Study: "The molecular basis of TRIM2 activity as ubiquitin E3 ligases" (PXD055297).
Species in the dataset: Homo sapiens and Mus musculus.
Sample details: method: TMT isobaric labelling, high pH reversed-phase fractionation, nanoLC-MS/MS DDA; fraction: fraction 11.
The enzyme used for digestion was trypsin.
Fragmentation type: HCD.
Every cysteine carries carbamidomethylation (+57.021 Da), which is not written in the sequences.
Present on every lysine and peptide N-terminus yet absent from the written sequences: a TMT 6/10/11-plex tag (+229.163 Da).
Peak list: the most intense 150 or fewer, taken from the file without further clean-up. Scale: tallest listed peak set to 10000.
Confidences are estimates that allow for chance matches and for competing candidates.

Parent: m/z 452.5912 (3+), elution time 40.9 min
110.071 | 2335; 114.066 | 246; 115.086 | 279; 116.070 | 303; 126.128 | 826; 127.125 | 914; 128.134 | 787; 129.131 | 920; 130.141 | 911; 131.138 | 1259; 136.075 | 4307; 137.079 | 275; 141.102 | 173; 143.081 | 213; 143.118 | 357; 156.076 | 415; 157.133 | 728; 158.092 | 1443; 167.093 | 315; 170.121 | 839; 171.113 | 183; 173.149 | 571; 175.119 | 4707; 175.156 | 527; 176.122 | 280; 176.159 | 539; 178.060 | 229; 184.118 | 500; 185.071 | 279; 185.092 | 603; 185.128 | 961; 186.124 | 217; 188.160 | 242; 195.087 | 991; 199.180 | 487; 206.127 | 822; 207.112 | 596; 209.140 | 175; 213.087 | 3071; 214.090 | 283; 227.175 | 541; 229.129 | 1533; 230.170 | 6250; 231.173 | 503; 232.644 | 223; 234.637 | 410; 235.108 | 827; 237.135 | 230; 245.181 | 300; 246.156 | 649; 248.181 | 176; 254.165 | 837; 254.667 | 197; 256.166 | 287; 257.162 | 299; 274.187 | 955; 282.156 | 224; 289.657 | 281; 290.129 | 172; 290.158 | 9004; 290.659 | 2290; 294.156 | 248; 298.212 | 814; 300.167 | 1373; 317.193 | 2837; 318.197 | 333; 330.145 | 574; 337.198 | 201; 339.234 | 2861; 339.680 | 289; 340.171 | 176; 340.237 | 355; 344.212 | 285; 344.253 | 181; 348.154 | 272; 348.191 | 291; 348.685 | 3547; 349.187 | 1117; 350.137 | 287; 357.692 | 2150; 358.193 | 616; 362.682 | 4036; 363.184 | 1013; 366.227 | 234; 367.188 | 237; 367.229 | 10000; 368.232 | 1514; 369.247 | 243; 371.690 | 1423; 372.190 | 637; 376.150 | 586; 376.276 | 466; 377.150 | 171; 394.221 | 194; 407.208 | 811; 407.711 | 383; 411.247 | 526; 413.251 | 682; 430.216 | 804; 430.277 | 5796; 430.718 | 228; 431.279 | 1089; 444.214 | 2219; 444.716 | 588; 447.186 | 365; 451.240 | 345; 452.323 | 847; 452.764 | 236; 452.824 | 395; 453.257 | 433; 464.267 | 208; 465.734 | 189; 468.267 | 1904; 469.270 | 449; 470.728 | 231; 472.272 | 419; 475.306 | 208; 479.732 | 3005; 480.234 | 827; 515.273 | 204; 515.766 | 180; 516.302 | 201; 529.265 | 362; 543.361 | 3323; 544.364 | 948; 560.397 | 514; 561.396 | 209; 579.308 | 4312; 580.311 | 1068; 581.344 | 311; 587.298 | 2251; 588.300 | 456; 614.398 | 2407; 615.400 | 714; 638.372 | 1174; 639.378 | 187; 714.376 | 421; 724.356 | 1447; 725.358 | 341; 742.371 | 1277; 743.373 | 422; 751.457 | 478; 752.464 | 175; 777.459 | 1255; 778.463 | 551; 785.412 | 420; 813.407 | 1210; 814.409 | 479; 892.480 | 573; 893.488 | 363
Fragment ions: 110.071: imm H | 115.086: int. AA-CO | 126.128: tag reporter | 127.125: tag reporter | 128.134: tag reporter | 129.131: tag reporter | 130.141: tag reporter | 131.138: tag reporter | 136.075: imm Y | 137.079: imm Y 13C | 143.081: int. AA | 157.133: int. AI-CO | 158.092: y1-NH3 | 175.119: y1 | 176.122: y1 13C | 184.118: b1^2 | 185.092: int. PD-CO | 185.128: int. AI | 199.180: int. IL-CO | 207.112: int. YA-CO | 213.087: int. PD | 214.090: int. PD 13C | 227.175: int. IL | 229.129: y2-NH3 | 230.170: whole tag | 231.173: whole tag 13C | 232.644: b2^2 | 235.108: int. YA | 246.156: y2 | 256.166: int. LAA | 290.158: b3^2 | 290.659: b3^2 13C | 298.212: int. AIL | 300.167: y3-NH3 | 317.193: y3 | 318.197: y3 13C | 339.234: a1 | 340.237: a1 13C | 348.191: int. YAI | 350.137: int. DYA | 362.682: b4-H2O^2 | 363.184: b4-H2O^2 13C | 367.229: b1 | 368.232: b1 13C | 369.247: int. AILA | 371.690: b4^2 | 372.190: b4^2 13C | 376.150: int. PDY | 377.150: int. PDY 13C | 407.208: b5^2 | 407.711: b5^2 13C | 413.251: y4-NH3 | 430.277: y4 | 431.279: y4 13C | 447.186: int. PDYA | 543.361: y5 | 544.364: y5 13C | 579.308: b3 | 580.311: b3 13C | 614.398: y6 | 615.400: y6 13C | 714.376: a4 | 724.356: b4-H2O | 725.358: b4-H2O 13C | 742.371: b4 | 743.373: b4 13C | 777.459: y7 | 778.463: y7 13C | 785.412: a5 | 813.407: b5 | 814.409: b5 13C | 892.480: y8 | 893.488: y8 13C
ID: HPDYAILAAR, firm
Chemical formula: C59[13C]4H99N16[15N]O16 | Precursor error: -3.1 ppm | Intensity explained: 72% | Bonds covered: 9 of 9 | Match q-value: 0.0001 | Observed mass: 1354.752 Da | Residues whose order the peaks leave open: none
Likely also present: NQDHYAVLGLGHVR (4+, m/z 452.75): 274.187: y2 | 411.247: y3 | 468.267: y4 | 472.272: b2 | 587.298: b3 | 638.372: y6 | 751.457: y7